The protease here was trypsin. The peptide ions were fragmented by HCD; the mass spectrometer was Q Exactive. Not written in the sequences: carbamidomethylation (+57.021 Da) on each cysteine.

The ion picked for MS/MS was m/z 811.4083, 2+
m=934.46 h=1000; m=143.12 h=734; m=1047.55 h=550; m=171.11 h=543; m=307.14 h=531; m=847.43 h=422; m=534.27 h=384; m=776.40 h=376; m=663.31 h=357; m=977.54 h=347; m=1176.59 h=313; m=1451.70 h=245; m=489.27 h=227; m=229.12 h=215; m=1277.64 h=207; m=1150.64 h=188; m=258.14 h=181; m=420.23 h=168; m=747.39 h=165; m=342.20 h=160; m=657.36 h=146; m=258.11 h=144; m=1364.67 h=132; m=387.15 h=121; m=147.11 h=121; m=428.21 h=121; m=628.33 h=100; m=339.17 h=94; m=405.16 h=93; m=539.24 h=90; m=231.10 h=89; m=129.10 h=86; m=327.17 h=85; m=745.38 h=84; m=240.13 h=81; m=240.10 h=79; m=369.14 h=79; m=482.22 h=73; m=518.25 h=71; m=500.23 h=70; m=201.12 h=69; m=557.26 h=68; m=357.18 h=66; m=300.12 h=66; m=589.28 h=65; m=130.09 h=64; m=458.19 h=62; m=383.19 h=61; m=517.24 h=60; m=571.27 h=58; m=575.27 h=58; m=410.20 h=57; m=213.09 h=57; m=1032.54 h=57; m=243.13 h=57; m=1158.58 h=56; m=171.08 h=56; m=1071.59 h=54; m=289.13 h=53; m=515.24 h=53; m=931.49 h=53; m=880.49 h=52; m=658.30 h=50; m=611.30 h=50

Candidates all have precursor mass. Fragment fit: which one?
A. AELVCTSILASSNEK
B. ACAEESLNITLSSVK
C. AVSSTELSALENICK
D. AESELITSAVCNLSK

Final answer: C, AVSSTELSALENICK.

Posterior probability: 0.99
Interpreted peaks:
- y1-18, 129.10
- y1-17, 130.09
- a2, 143.12
- y1, 147.11
- b2, 171.11
- int(LS), 201.12
- int(TE-18), 213.09
- int(TE), 231.10
- b3-18, 240.13
- int(EL), 243.13
- b3, 258.14
- y2-18, 289.13
- y2, 307.14
- b4-18, 327.17
- int(LEN-18), 339.17
- int(LEN), 357.18
- int(SSTE), 405.16
- y3, 420.23
- b5-18, 428.21
- y4-17, 517.24
- y4, 534.27
- b6-18, 557.26
- b6, 575.27
- y5, 663.31
- y6, 776.40
- y7, 847.43
- y8, 934.46
- y9, 1047.55
- y10-18, 1158.58
- y10, 1176.59
- y11, 1277.64
- y12, 1364.67
- y13, 1451.70